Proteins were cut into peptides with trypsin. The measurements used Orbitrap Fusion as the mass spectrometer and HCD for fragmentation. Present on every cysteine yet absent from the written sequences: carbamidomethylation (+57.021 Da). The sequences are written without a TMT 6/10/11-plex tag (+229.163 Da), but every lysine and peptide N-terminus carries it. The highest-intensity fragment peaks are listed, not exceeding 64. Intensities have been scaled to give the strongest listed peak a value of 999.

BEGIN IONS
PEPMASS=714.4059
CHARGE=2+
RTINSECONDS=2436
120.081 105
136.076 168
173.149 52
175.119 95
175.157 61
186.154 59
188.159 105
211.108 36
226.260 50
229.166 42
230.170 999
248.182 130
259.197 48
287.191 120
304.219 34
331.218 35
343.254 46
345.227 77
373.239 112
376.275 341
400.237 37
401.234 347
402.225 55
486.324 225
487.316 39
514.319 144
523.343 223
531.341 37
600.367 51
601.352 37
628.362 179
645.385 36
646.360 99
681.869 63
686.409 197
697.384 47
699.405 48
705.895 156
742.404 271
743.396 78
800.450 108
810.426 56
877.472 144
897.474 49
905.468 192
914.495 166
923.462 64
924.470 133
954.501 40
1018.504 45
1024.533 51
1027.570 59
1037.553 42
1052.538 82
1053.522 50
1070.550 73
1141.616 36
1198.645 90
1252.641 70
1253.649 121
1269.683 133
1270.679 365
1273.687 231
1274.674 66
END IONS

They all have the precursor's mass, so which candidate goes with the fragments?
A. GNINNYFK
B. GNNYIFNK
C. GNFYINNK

Chosen: A (GNINNYFK). The matched b and y ions number 14 for A, 6 for B and 6 for C.

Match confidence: near certain, 99%
Annotated peaks: 376.275 -> y1, 523.343 -> y2, 686.409 -> y3, 800.450 -> y4, 914.495 -> y5, 1027.570 -> y6, 1141.616 -> y7, 287.191 -> b1, 401.234 -> b2, 514.319 -> b3, 628.362 -> b4, 742.404 -> b5, 905.468 -> b6, 1052.538 -> b7, 897.474 -> y5-NH3, 259.197 -> a1, 373.239 -> a2, 486.324 -> a3, 600.367 -> a4, 877.472 -> a6, 705.895 -> p-NH3^2, 120.081 -> Imm-F, 136.076 -> Imm-Y, 230.170 -> intact tag